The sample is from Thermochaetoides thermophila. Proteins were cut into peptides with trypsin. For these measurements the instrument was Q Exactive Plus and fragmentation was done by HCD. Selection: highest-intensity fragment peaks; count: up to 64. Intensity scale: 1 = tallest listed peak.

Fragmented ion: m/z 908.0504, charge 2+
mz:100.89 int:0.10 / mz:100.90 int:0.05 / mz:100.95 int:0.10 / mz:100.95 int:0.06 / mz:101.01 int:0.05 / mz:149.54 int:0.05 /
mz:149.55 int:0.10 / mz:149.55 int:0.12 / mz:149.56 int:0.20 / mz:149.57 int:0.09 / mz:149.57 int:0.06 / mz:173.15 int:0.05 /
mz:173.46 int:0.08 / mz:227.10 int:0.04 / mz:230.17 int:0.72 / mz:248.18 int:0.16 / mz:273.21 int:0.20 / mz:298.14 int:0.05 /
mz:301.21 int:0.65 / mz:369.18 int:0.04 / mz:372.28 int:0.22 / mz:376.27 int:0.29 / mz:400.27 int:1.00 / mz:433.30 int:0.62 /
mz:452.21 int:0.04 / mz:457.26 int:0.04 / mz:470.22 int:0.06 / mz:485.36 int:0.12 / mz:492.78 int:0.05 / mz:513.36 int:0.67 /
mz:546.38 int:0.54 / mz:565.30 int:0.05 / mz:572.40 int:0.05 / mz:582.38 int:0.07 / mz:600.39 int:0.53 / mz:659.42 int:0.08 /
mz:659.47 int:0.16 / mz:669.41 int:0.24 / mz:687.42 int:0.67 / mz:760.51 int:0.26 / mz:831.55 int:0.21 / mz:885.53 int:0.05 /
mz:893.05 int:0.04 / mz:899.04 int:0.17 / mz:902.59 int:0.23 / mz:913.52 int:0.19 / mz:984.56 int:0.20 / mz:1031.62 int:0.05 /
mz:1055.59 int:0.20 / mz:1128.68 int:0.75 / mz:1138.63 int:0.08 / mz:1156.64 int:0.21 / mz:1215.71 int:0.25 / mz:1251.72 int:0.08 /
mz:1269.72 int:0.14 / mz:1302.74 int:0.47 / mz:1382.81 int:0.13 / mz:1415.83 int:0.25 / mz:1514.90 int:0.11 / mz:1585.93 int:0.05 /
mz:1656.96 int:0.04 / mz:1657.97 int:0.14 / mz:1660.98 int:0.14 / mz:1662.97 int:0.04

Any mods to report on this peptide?
Yes, it carries a TMT 6/10/11-plex tag on the N-terminus and a TMT 6/10/11-plex tag on K14.

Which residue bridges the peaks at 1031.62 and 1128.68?
Measured gap 97.06 versus residue mass 97.05: a match to proline (P).

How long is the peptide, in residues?
14 amino acid residues.

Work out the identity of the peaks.
376.27 [y_1 +K(tmt)] | 433.30 [y_2 +G] | 546.38 [y_3 +I] | 659.47 [y_4 +I] | 760.51 [y_5 +T] | 831.55 [y_6 +A] | 902.59 [y_7 +A] | 1031.62 [y_8 +E] | 1128.68 [y_9 +P] | 1215.71 [y_10 +S] | 1302.74 [y_11 +S] | 1415.83 [y_12 +I] | 1514.90 [y_13 +V] | 301.21 [b_1 +(tmt)-A] | 400.27 [b_2 +V] | 513.36 [b_3 +I] | 600.39 [b_4 +S] | 687.42 [b_5 +S] | 913.52 [b_7 +PE] | 984.56 [b_8 +A] | 1055.59 [b_9 +A] | 1156.64 [b_10 +T] | 1269.72 [b_11 +I] | 1382.81 [b_12 +I] | 582.38 [b_4-H2O] | 669.41 [b_5-H2O] | 1138.63 [b_10-H2O] | 1251.72 [b_11-H2O] | 273.21 [a_1] | 372.28 [a_2] | 485.36 [a_3] | 572.40 [a_4] | 899.04 [prec-H2O++] | 227.10 [internal PE] | 298.14 [internal PEA] | 369.18 [internal PEAA] | 470.22 [internal PEAAT] | 230.17 [tag ion]

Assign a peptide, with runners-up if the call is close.
(tmt)-AVISSPEAATIIGK(tmt)
Posterior probability: 99%

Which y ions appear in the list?
y1, y2, y3, y4, y5, y6, y7, y8, y9, y10, y11, y12 and y13.

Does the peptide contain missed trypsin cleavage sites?
None were missed.

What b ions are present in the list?
b1, b2, b3, b4, b5, b7, b8, b9, b10, b11 and b12.

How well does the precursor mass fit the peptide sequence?
Error -3.1 ppm vs. calculated m/z 908.0532.